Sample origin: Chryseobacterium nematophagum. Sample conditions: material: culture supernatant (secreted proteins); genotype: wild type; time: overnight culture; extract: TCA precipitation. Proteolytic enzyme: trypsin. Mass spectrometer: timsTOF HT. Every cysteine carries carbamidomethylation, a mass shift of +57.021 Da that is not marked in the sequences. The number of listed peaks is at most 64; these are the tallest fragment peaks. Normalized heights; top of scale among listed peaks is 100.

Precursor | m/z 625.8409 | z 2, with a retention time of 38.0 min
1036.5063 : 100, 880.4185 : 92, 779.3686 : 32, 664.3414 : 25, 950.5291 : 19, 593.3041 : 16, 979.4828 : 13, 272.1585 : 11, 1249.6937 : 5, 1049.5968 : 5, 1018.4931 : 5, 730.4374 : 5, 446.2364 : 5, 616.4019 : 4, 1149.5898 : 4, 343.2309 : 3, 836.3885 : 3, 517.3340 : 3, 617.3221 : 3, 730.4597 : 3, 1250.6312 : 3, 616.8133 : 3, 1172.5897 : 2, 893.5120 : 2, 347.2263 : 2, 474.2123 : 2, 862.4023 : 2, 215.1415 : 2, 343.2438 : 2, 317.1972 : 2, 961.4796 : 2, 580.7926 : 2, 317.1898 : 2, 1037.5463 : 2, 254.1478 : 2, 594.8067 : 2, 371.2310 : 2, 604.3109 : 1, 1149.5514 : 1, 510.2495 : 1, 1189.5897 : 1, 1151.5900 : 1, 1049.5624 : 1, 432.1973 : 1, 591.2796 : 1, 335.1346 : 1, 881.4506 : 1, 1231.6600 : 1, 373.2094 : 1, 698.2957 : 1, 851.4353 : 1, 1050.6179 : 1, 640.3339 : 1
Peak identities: {"347.2263": "y3", "517.3340": "y5", "616.4019": "y6", "617.3221": "p-NH3^2", "730.4374": "y7", "893.5120": "y8", "950.5291": "y9", "1049.5968": "y10"}
Top hit: NSVGYNVGLSLK 90%
Calculated mass: 1249.6667 Da | Mass error: +0.5 ppm | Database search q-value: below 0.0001 | Measured neutral mass: 1249.667 Da | Order taken from the database: N1-S2, G8-L9, S10-K12